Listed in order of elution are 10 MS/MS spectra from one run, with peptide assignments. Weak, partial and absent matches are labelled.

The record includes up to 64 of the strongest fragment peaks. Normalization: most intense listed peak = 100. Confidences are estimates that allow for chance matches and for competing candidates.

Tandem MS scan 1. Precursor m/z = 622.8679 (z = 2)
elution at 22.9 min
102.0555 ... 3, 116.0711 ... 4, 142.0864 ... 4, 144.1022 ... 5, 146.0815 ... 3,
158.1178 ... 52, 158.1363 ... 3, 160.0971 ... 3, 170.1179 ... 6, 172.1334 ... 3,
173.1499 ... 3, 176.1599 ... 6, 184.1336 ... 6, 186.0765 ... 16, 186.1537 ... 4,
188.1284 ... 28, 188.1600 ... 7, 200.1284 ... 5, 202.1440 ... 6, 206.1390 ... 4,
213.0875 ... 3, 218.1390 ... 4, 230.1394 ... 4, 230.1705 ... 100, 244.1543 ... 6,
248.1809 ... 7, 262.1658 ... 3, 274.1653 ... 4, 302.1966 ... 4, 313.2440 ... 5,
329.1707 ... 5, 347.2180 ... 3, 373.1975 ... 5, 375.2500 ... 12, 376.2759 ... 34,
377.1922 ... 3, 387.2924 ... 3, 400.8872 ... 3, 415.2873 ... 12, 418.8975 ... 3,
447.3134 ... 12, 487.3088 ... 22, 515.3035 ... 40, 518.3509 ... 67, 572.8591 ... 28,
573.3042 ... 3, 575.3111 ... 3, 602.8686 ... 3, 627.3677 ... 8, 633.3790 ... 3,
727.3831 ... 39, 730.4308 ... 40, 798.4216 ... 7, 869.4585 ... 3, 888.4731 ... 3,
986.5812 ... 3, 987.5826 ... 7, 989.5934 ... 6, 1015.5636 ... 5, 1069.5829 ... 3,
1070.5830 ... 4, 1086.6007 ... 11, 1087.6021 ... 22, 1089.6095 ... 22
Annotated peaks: y1 +K[TMT6plex] = 376.2759, y2 +A = 447.3134, y3 +A = 518.3509, y4 +D = 633.3790, y5 +P = 730.4308, b2 +[TMT6plex]-GK[Succinyl] = 515.3035, b4 +PD = 727.3831, b5 +A = 798.4216, b6 +A = 869.4585, a2 = 487.3088, intact tag = 230.1705
Candidate peptides:
1. [TMT6plex]-GK[Succinyl]PDAAK[TMT6plex] - good
Precursor error: +2.8 ppm
Bond coverage: 5 of 6
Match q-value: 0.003

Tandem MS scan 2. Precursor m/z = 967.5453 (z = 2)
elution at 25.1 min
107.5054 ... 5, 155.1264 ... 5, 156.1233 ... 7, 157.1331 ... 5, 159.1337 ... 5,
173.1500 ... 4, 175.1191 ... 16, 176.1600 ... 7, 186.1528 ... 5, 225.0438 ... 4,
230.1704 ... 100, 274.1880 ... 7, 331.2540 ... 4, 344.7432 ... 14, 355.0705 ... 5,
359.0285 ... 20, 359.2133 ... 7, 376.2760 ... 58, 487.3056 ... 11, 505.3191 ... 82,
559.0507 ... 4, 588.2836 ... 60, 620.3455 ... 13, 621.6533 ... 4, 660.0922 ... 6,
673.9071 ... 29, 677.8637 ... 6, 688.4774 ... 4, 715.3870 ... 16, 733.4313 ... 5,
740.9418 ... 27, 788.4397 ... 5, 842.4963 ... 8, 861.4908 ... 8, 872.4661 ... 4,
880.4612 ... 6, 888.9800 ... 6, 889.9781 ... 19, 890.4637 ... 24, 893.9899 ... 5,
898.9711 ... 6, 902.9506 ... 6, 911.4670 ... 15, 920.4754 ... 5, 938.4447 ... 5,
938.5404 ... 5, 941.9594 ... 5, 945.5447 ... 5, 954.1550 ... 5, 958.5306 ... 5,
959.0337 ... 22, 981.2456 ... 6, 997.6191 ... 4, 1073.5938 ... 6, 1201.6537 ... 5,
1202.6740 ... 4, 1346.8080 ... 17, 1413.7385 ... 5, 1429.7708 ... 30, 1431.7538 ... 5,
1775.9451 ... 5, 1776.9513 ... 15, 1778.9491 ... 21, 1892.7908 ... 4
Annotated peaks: y1 +K[TMT6plex] = 376.2760, y2 +E = 505.3191, y3 +D = 620.3455, y4 +L = 733.4313, y5 +Q = 861.4908, y7 +K[TMT6plex]Q = 1346.8080, y7++ = 673.9071, y9++ +ND = 788.4397, b1 +[TMT6plex]-E = 359.2133, b3 +ND = 588.2836, b4 +K[TMT6plex] = 945.5447, b5 +Q = 1073.5938, b6 +Q = 1201.6537, b8 +LD = 1429.7708, b8++ = 715.3870, y2-H2O = 487.3056, precursor-H2O++ = 958.5306, precursor-NH3++ = 959.0337, intact tag = 230.1704
Candidate peptides:
1. [TMT6plex]-ENDK[TMT6plex]QQLDEK[TMT6plex] - firm
Precursor error: +1.8 ppm
Bond coverage: 8 of 9
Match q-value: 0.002
Specificity: one end was not made by the enzyme

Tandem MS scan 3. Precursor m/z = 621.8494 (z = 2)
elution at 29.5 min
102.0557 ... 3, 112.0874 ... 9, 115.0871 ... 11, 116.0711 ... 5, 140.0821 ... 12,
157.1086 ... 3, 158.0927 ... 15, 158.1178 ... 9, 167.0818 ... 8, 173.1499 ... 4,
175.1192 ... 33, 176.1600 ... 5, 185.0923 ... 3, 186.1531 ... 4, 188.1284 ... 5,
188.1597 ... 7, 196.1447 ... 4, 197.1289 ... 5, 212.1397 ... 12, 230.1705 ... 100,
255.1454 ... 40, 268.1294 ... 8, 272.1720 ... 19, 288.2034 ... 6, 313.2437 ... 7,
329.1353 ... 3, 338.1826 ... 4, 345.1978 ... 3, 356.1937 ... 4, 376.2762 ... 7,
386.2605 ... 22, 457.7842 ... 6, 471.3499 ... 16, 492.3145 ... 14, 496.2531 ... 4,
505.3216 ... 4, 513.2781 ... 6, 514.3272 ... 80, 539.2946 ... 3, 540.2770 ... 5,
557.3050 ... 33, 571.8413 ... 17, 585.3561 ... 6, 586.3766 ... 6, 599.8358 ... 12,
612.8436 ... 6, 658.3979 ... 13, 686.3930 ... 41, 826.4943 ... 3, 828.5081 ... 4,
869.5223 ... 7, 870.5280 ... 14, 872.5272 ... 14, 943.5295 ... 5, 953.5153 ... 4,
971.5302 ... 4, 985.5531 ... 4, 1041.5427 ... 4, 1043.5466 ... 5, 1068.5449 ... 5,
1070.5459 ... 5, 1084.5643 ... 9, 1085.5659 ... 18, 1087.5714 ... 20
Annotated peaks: y1 +R = 175.1192, y2 +P = 272.1720, y5 +PST = 557.3050, b1 +[TMT6plex]-D = 345.1978, b3 +LK[Succinyl] = 686.3930, b6 +PST = 971.5302, y1-H2O = 157.1086, y1-NH3 = 158.0927, y2-NH3 = 255.1454, y3-NH3 = 356.1937, y5-H2O = 539.2946, y5-NH3 = 540.2770, b6-H2O = 953.5153, a3 = 658.3979, a6 = 943.5295, precursor-H2O++ = 612.8436, imm. R-NH3 = 112.0874, intact tag = 230.1705
Candidate peptides:
1. [TMT6plex]-DLK[Succinyl]PSTPR - good
Precursor error: +1.9 ppm
Bond coverage: 4 of 7
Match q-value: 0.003

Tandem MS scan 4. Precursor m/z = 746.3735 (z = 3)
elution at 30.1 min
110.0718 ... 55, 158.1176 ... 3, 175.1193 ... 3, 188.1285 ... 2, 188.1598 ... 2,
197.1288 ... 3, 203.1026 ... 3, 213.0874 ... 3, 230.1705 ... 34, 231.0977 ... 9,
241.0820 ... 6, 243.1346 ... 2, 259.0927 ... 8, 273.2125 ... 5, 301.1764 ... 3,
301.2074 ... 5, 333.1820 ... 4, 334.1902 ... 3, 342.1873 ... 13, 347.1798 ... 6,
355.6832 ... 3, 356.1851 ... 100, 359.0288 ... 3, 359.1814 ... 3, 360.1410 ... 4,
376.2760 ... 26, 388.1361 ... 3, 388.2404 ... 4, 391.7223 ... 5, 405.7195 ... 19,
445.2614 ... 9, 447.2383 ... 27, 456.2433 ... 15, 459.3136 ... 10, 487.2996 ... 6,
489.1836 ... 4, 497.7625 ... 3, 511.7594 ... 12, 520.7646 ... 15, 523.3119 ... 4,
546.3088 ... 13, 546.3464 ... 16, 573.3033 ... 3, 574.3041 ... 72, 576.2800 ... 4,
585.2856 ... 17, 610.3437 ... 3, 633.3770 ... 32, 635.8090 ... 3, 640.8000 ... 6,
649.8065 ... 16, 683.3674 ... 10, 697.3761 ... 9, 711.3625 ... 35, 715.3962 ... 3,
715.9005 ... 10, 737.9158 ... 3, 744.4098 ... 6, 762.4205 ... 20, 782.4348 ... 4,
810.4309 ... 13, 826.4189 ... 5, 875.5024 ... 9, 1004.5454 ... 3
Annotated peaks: y1 +K[TMT6plex] = 376.2760, y2 +M[Oxidation] = 523.3119, y3 +S = 610.3437, y4 +S = 697.3761, y5 +E = 826.4189, b1 +[TMT6plex]-A = 301.2074, b2 +S = 388.2404, b3 +G = 445.2614, b4 +E = 574.3041, b5 +H = 711.3625, b5++ = 356.1851, b6 +V = 810.4309, b6++ = 405.7195, b7++ +T = 456.2433, b8++ +E = 520.7646, b9++ +E = 585.2856, b10++ +E = 649.8065, y2-CH4SO = 459.3136, y3-CH4SO = 546.3464, y4-CH4SO = 633.3770, y5-CH4SO = 762.4205, y6-CH4SO = 875.5024, y7-CH4SO = 1004.5454, b5-H2O++ = 347.1798, b7-H2O++ = 447.2383, b8-H2O++ = 511.7594, b9-H2O++ = 576.2800, b10-H2O++ = 640.8000, a1 = 273.2125, a4 = 546.3088, a5 = 683.3674, a6 = 782.4348, int. TE-CO = 203.1026, int. TE-H2O = 213.0874, int. TE = 231.0977, int. EE-H2O = 241.0820, int. EI = 243.1346, int. EE = 259.0927, int. TEE = 360.1410, int. EEE = 388.1361, int. TEEE = 489.1836, imm. H = 110.0718, intact tag = 230.1705
Candidate peptides:
1. [TMT6plex]-ASGEHVTEEEIESSM[Oxidation]K[TMT6plex] - fair

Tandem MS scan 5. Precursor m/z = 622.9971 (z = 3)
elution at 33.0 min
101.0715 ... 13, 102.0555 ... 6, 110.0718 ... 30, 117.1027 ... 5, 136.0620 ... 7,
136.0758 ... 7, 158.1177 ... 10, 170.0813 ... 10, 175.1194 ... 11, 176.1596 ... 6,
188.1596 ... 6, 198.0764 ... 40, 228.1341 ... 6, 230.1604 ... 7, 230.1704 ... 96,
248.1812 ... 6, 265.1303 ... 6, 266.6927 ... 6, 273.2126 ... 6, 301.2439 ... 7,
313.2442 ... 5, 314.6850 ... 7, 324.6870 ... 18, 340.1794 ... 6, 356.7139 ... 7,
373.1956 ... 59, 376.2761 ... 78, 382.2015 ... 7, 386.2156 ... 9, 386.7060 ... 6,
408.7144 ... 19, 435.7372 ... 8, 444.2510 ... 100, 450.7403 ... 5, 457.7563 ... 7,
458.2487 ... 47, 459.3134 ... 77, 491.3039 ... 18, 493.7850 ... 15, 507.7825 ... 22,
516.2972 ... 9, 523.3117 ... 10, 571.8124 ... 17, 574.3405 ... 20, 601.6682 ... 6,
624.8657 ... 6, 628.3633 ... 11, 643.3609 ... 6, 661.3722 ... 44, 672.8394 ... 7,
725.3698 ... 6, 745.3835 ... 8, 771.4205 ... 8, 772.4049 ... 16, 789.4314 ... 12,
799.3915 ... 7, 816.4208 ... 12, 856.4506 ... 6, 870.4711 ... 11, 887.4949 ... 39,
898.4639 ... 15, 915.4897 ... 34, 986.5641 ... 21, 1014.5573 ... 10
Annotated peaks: y1 +K[TMT6plex] = 376.2761, y2 +M[Oxidation] = 523.3117, y4 +SD = 725.3698, b3++ +[TMT6plex]-RFD = 324.6870, b4 +D[Dehydrated] = 745.3835, b4++ = 373.1956, b5 +A = 816.4208, b5++ = 408.7144, b6 +V = 915.4897, b6++ = 458.2487, b7 +V = 1014.5573, b7++ = 507.7825, b8++ +Q = 571.8124, b10++ +SD = 672.8394, y2-CH4SO = 459.3134, y3-CH4SO = 574.3405, y4-CH4SO = 661.3722, y5-CH4SO = 789.4314, b5-NH3 = 799.3915, b6-NH3 = 898.4639, a6 = 887.4949, a7 = 986.5641, precursor-CH4SO+++ = 601.6682, imm. Q = 101.0715, intact tag = 230.1704
Candidate peptides:
1. [TMT6plex]-RFDD[Dehydrated]AVVQSDM[Oxidation]K[TMT6plex] - good
Precursor error: -0.9 ppm
Bond coverage: 8 of 11
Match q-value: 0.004

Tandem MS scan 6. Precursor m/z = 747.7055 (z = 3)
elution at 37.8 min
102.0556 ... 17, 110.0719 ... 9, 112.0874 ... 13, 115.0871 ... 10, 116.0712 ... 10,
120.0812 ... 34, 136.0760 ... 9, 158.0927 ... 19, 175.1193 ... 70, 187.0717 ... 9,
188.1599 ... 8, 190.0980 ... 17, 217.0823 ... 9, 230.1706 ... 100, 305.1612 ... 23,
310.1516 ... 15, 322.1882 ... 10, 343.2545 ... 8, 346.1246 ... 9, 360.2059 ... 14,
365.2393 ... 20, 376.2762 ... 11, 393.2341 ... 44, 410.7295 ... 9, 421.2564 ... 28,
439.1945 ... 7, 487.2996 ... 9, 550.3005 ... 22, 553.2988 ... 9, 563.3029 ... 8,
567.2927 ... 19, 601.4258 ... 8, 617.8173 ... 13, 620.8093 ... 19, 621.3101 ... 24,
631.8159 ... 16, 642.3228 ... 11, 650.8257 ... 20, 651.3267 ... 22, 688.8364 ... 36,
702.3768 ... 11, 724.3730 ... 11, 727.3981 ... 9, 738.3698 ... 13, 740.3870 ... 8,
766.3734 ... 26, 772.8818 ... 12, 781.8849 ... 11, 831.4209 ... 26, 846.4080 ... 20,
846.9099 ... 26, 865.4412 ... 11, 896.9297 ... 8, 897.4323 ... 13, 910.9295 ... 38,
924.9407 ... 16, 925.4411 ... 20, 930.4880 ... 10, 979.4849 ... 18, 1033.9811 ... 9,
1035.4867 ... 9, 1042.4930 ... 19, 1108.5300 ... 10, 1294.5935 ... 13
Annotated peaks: y1 +R = 175.1193, y2 +F = 322.1882, y3 +V = 421.2564, y4 +E = 550.3005, y6 +SE = 766.3734, y7 +V = 865.4412, y8 +N = 979.4849, y9 +E = 1108.5300, y11 +GE = 1294.5935, y16++ = 924.9407, b1 +[TMT6plex]-Y = 393.2341, b3 +P[Oxidation]G = 563.3029, b4++ +R = 360.2059, b8++ = 567.2927, b9++ +E = 631.8159, b10++ +N = 688.8364, b11++ +V = 738.3698, b12++ +S = 781.8849, b13++ +E = 846.4080, b14++ +E = 910.9295, y1-NH3 = 158.0927, y2-NH3 = 305.1612, b4-NH3 = 702.3768, b5-NH3 = 831.4209, b6-NH3 = 930.4880, b12-H2O++ = 772.8818, a1 = 365.2393, int. GE = 187.0717, int. SE = 217.0823, int. SEE = 346.1246, imm. E = 102.0556, imm. R-NH3 = 112.0874, imm. F = 120.0812, imm. Y = 136.0760, intact tag = 230.1706, b13++ 13C = 846.9099, y16++ 13C = 925.4411
Candidate peptides:
1. [TMT6plex]-YP[Oxidation]GREVGEENVSEEVFR - fair

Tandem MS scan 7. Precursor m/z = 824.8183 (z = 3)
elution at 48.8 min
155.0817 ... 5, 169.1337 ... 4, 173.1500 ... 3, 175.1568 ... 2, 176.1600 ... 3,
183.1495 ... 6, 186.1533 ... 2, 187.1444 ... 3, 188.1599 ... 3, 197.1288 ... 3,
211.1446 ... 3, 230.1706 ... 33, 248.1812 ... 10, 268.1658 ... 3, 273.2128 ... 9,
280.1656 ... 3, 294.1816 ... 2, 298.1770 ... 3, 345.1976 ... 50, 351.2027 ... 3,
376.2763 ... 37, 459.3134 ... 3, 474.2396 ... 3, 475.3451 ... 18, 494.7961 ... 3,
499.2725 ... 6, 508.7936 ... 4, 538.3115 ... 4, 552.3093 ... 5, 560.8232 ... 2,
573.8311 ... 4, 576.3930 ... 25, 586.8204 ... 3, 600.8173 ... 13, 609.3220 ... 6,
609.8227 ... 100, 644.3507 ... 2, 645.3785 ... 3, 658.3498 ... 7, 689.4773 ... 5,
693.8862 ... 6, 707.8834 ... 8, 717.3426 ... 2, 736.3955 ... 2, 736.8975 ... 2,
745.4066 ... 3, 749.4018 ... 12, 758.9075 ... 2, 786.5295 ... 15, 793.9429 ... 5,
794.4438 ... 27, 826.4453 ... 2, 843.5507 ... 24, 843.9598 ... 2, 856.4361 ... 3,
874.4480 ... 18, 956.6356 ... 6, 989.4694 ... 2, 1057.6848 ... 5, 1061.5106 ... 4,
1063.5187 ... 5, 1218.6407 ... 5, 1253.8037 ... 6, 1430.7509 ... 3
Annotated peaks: y1 +K[TMT6plex] = 376.2763, y2 +V = 475.3451, y3 +T = 576.3930, y4 +L = 689.4773, y5 +P = 786.5295, y6 +G = 843.5507, y7 +I = 956.6356, y8 +T = 1057.6848, y10 +PV = 1253.8037, b1 +[TMT6plex]-N[Deamidated] = 345.1976, b2 +E = 474.2396, b5++ +K[TMT6plex]GQ = 508.7936, b6++ +S = 552.3093, b7 +D = 1218.6407, b7++ = 609.8227, b8++ +P = 658.3498, b9++ +V = 707.8834, b7-H2O++ = 600.8173, b10-H2O++ = 749.4018, int. GP = 155.0817, int. PV-CO = 169.1337, int. PL-CO = 183.1495, int. PV = 197.1288, int. PL = 211.1446, int. IGP = 268.1658, int. PVT-H2O = 280.1656, int. PVT = 298.1770, intact tag = 230.1706
Candidate peptides:
1. [TMT6plex]-N[Deamidated]EK[TMT6plex]GQSDPVTIGPLTVK[TMT6plex] picked at isotope +1 - good
Bond coverage: 14 of 16

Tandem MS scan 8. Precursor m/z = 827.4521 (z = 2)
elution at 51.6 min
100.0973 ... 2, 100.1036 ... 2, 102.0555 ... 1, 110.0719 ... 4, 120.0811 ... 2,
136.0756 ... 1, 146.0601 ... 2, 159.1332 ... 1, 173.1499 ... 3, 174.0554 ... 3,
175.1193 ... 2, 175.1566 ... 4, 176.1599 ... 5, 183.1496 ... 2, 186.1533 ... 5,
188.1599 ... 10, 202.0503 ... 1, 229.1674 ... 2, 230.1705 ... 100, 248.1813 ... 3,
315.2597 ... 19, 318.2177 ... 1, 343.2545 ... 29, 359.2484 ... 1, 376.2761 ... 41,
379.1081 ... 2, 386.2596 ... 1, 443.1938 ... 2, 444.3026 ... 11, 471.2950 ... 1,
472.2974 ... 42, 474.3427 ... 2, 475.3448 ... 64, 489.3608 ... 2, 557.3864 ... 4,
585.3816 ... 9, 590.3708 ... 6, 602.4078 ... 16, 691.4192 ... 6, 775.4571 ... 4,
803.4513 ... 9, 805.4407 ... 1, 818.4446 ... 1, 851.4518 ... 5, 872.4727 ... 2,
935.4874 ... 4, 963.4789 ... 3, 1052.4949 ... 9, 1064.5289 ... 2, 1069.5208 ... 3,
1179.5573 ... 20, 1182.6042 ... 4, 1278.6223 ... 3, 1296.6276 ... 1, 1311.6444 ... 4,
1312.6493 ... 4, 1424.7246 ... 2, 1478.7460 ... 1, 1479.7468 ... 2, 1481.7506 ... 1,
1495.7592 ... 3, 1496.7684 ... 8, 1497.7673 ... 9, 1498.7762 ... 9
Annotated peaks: y1 +K[TMT6plex] = 376.2761, y2 +V = 475.3448, y3 +D = 590.3708, y4 +T = 691.4192, y5 +C[Carbamidomethyl] = 851.4518, y6 +W[Dioxidation] = 1069.5208, y7 +L = 1182.6042, y8 +E = 1311.6444, b1 +[TMT6plex]-L = 343.2545, b2 +E = 472.2974, b3 +L = 585.3816, b4 +W[Dioxidation] = 803.4513, b5 +C[Carbamidomethyl] = 963.4789, b6 +T = 1064.5289, b7 +D = 1179.5573, b8 +V = 1278.6223, y1-NH3 = 359.2484, y6-NH3 = 1052.4949, a1 = 315.2597, a2 = 444.3026, a3 = 557.3864, a4 = 775.4571, a5 = 935.4874, precursor-H2O++ = 818.4446, int. W[Dioxidation]C[Carbamidomethyl] = 379.1081, imm. E = 102.0555, intact tag = 230.1705, y8 13C = 1312.6493
Candidate peptides:
1. [TMT6plex]-LELW[Dioxidation]C[Carbamidomethyl]TDVK[TMT6plex] - good
Precursor error: +2.8 ppm
Bond coverage: 8 of 8
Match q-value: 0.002

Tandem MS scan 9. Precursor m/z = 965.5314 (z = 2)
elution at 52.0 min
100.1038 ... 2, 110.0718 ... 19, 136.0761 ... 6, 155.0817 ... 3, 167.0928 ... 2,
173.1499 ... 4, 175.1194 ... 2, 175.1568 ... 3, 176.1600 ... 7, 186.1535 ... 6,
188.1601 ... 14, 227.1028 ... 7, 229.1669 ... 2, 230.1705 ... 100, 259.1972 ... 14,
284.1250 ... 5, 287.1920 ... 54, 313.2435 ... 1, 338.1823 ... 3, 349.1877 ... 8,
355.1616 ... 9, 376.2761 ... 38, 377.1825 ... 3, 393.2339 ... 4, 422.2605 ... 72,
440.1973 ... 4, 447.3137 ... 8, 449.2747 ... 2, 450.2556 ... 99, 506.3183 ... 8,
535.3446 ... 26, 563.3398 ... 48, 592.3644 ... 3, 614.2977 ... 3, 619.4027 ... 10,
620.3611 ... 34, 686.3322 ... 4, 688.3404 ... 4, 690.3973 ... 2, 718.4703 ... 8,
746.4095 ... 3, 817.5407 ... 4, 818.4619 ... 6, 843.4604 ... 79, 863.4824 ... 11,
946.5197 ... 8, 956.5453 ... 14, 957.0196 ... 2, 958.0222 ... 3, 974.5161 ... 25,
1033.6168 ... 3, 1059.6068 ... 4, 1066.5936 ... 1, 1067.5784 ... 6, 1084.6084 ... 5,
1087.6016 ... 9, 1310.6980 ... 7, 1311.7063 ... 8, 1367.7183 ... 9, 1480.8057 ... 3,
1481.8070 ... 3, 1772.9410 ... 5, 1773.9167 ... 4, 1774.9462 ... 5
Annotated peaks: y1 +K[TMT6plex] = 376.2761, y4 +D[Dehydrated]C[Carbamidomethyl]L = 746.4095, y5 +P = 843.4604, y6 +L = 956.5453, y7 +Q = 1084.6084, y9 +PE = 1310.6980, y10 +G = 1367.7183, y11 +L = 1480.8057, b1 +[TMT6plex]-G = 287.1920, b2 +Y = 450.2556, b3 +L = 563.3398, b4 +G = 620.3611, b7 +PEQ = 974.5161, b8 +L = 1087.6016, y7-H2O = 1066.5936, y7-NH3 = 1067.5784, a1 = 259.1972, a2 = 422.2605, a3 = 535.3446, a4 = 592.3644, a7 = 946.5197, a8 = 1059.6068, precursor-NH3++ = 957.0196, int. GP = 155.0817, int. PE = 227.1028, int. GPE = 284.1250, int. PEQ = 355.1616, imm. Y = 136.0761, intact tag = 230.1705, y9 13C = 1311.7063, y11 13C = 1481.8070
Candidate peptides:
1. [TMT6plex]-GYLGPEQLPD[Dehydrated]C[Carbamidomethyl]LK[TMT6plex] - good
Precursor error: +2.4 ppm
Bond coverage: 9 of 12
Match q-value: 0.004

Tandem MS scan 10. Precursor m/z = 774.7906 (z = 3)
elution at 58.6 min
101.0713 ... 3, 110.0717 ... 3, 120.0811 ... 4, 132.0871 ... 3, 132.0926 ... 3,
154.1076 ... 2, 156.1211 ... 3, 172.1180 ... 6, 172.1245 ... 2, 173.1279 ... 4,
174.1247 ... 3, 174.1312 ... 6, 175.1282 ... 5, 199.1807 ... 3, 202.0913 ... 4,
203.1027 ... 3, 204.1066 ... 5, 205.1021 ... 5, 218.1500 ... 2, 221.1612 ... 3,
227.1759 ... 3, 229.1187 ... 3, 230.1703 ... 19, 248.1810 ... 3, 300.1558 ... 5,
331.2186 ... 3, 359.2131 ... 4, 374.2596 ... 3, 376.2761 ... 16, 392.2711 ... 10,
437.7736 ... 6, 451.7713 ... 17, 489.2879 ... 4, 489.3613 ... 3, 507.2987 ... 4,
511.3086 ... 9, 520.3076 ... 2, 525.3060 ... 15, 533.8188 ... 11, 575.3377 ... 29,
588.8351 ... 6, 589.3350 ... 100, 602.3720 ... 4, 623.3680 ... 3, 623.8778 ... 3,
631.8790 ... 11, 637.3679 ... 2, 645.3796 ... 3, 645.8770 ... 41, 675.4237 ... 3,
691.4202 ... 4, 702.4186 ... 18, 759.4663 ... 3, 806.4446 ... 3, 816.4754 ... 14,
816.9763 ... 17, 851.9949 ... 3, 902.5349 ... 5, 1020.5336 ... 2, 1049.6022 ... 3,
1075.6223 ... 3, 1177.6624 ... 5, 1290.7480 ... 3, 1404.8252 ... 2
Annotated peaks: y1 +K[TMT6plex] = 376.2761, y4 +GLE = 675.4237, y9 = 1177.6624, y9++ = 589.3350, y10 +I = 1290.7480, y10++ = 645.8770, b1 +[TMT6plex]-E = 359.2131, b7++ = 623.3680, y10-NH3++ = 637.3679, b5-H2O++ = 507.2987, a1 = 331.2186, int. GLE = 300.1558, intact tag = 230.1703
Candidate peptides:
1. [TMT6plex]-EK[TMT6plex]NNSITSSARGLEK[TMT6plex] picked at isotope +1 - speculative

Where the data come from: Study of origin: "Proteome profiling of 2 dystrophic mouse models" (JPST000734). The sample material stems from Mus musculus. Recorded for this sample: strain: C57BL/6 background; material: tibialis anterior muscle; health: mixed: healthy and Duchenne muscular dystrophy models; time: 16 weeks of age; multiplexed genotypes: wild type, mdx, mdx52 (3 mice each); fraction: IEF fraction 39. Cleavage enzyme: trypsin. MS/MS on Q Exactive, fragmentation by HCD.